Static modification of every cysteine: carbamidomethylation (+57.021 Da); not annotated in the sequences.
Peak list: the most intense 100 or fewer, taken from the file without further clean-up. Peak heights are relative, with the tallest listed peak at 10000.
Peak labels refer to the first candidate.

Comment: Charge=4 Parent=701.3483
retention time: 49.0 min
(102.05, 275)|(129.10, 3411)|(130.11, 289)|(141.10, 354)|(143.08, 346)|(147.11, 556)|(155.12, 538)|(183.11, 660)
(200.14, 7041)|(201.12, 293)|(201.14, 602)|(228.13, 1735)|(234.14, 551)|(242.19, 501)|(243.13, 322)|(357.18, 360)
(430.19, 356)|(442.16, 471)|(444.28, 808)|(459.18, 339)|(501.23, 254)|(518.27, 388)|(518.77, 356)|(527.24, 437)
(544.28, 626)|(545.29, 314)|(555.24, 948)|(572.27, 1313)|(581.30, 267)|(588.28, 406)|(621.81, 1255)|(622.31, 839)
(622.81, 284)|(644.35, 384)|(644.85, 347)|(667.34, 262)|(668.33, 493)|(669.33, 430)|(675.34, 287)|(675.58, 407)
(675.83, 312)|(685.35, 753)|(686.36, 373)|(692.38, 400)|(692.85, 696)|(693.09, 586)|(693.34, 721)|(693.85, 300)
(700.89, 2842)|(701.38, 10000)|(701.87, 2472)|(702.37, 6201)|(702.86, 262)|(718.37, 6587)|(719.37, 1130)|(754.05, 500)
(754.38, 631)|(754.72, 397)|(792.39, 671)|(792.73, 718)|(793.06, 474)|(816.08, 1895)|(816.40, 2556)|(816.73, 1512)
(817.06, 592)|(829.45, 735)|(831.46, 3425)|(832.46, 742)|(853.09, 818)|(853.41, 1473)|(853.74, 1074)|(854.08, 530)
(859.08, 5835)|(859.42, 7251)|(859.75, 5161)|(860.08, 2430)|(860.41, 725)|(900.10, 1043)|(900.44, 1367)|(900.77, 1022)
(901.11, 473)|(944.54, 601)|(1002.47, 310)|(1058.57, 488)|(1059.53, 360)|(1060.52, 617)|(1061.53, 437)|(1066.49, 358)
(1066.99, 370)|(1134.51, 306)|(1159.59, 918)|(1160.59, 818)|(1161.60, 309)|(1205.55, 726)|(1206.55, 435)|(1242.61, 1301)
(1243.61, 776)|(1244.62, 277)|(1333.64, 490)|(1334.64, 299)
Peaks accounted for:
- 102.05: E immonium
- 129.10: y1-H2O
- 130.11: y1-H2O isotope
- 147.11: y1
- 200.14: a2
- 201.14: a2 isotope
- 228.13: b2
- 234.14: y2
- 357.18: b3
- 444.28: y4
- 621.81: y12++
- 622.31: y12++ isotope
- 622.81: y12++ 2nd isotope
- 754.05: y21+++
- 754.38: y21+++ isotope
- 754.72: y21+++ 2nd isotope
- 792.39: y22+++
- 792.73: y22+++ isotope
- 793.06: y22+++ 2nd isotope
- 816.08: y23+++
- 816.40: y23+++ isotope
- 816.73: y23+++ 2nd isotope
- 817.06: y23+++ 3rd isotope
- 859.08: y24+++
- 859.42: y24+++ isotope
- 859.75: y24+++ 2nd isotope
- 860.08: y24+++ 3rd isotope
- 1242.61: y12
- 1243.61: y12 isotope
- 1244.62: y12 2nd isotope
Ranking:
- NIEADTSMRETIAKPSGNNSNQPLSK | 90%
Explained intensity: 43% | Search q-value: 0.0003

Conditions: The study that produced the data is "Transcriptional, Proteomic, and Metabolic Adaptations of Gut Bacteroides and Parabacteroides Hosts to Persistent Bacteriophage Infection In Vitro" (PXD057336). The proteins had been digested by trypsin. Spectra were recorded on Orbitrap Exploris 480 using HCD fragmentation.